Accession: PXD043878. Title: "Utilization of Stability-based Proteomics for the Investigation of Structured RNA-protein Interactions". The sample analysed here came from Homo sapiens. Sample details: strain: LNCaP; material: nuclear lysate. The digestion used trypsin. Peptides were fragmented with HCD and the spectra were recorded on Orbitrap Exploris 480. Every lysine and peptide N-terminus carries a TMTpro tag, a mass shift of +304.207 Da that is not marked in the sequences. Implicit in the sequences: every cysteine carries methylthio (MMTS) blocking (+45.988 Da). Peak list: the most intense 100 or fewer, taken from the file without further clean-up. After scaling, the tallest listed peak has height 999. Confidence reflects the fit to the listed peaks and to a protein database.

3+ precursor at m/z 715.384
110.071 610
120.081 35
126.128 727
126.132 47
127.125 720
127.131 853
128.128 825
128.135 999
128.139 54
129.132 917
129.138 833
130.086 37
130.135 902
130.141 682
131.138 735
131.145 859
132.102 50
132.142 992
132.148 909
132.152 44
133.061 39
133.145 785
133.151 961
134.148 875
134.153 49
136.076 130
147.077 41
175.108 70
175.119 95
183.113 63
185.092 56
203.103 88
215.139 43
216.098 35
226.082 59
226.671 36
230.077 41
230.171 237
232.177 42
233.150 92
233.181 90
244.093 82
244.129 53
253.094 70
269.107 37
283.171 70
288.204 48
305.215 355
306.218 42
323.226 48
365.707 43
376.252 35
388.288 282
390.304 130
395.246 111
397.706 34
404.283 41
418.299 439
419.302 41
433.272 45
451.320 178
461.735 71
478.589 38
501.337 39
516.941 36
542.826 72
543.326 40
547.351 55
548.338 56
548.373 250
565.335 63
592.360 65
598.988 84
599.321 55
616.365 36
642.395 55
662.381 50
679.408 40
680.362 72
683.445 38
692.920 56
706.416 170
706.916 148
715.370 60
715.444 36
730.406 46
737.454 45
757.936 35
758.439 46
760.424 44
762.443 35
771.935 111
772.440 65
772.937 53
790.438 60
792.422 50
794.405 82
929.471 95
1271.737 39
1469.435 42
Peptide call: LM[Oxidation]DNQNKDQVTTL
ID confidence: probable, 90%
Lower-ranked matches: none close
PTMs: oxidation on M2
Monoisotopic mass: 2143.1440 Da
Bonds covered: 6 of 12
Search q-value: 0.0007
From protein: Cadherin-1 (CDH1, P12830)
Protein positions: 669-681
Organism: Homo sapiens
Peptide ends: one end was not made by the enzyme
Order not shown by the fragments: Q5-D8, Q9-T11, T12-L13
Fragment ions: y2 = 233.15, b1 = 418.30, b2 = 565.34, b3 = 680.36, b4 = 794.41, b8^2+ = 792.42, y2-H2O = 215.14, b2-CH4SO = 501.34, b3-CH4SO = 616.37, b4-CH4SO = 730.41, a1 = 390.30, intact tag = 305.22, tag reporter = 126.13, tag reporter = 126.13, tag reporter = 127.13, tag reporter = 127.13, tag reporter = 128.13, tag reporter = 128.14, tag reporter = 128.14, tag reporter = 129.13, tag reporter = 129.14, tag reporter = 130.14, tag reporter = 130.14, tag reporter = 131.14, tag reporter = 131.15, tag reporter = 132.14, tag reporter = 132.15, tag reporter = 132.15, tag reporter = 133.15, tag reporter = 133.15, tag reporter = 134.15, tag reporter = 134.15, intact tag isotope = 306.22, b1 isotope = 419.30